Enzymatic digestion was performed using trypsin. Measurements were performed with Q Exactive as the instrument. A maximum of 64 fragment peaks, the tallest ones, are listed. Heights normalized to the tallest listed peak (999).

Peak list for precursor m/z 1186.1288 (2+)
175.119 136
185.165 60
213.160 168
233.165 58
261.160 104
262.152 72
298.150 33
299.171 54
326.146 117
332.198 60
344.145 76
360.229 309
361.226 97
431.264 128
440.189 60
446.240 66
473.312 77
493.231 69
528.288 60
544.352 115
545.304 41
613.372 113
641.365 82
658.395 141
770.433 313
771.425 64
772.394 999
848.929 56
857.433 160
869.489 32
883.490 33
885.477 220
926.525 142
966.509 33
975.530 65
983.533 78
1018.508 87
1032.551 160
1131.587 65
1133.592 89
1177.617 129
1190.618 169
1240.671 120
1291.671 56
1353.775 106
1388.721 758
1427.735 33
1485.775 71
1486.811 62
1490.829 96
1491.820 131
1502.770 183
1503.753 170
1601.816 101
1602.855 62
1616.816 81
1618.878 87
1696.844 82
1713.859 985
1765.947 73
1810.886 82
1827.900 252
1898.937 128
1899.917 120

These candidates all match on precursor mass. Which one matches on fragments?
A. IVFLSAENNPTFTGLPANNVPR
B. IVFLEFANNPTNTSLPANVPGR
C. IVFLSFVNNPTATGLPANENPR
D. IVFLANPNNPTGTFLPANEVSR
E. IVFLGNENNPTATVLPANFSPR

Best fit: D

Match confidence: high, 90%
Ions assigned:
mz,ion
175.119,y1
185.165,a2
213.160,b2
233.165,internal FL-CO
261.160,internal FL
262.152,y2
299.171,internal LAN
326.146,internal NPN
332.198,internal FLA
360.229,b3
431.264,internal VFLA
440.189,internal NPNN
446.240,internal FLAN
473.312,b4
544.352,b5
641.365,b6-NH3
658.395,b6
772.394,y7
848.929,y16-NH3²⁺
857.433,y16²⁺
869.489,b8
885.477,y8
966.509,b9-NH3
983.533,b9
1032.551,y9
1133.592,y10
1177.617,parent-NH3²⁺
1190.618,y11
1291.671,y12
1388.721,y13
1502.770,y14
1616.816,y15
1696.844,y16-NH3
1713.859,y16
1810.886,y17-NH3
1827.900,y17
1898.937,y18